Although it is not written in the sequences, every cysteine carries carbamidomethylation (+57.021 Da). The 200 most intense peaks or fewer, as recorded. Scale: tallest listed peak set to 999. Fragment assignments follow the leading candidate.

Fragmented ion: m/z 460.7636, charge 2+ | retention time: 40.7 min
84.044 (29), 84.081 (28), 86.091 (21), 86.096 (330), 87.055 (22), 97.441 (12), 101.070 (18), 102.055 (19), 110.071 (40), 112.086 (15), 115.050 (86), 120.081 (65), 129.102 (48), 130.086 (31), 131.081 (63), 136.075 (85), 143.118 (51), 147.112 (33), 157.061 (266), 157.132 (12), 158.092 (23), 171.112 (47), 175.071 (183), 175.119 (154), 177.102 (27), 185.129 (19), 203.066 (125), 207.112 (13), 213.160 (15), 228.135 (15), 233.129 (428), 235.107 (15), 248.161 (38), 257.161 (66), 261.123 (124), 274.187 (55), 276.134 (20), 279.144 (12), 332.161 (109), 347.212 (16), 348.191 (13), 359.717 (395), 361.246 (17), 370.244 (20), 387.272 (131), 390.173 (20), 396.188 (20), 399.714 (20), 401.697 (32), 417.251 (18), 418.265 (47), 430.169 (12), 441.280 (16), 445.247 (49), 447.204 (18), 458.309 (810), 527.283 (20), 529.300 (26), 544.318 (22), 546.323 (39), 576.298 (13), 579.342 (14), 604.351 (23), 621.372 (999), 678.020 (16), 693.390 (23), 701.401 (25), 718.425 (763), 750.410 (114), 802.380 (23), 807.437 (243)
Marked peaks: 147.112 [y1], 248.161 [y2], 361.246 [y3], 418.265 [y4], 546.323 [y5], 693.390 [y6], 750.410 [y7], 807.437 [y8], 171.112 [b2], 228.135 [b3], 129.102 [y1-H2O], 130.086 [y1-NH3], 529.300 [y5-NH3], 143.118 [a2], 84.044 [Imm-Q-NH3], 84.081 [Imm-K-NH3], 86.096 [Imm-L/I], 101.070 [Imm-Q], 120.081 [Imm-F]
Proposed sequence: LGGFQGITK - firm, 99%
Modified residues: none; Molecular formula: C42H69N11O12; Theoretical neutral mass: 919.5127 Da; Error: -0.1 ppm; Protein match: Actin-related protein ARP4A (ARP4A, S8F7M5); Residues: 611-619; Organism: Toxoplasma gondii; Order taken from the database: none

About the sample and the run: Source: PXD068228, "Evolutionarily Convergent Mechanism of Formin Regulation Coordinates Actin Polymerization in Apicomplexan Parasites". Sample from Toxoplasma gondii ME49. Sample conditions: strain: ME49; extract: in-gel tryptic digest. Proteins were proteolysed with trypsin. Spectra from Orbitrap Eclipse.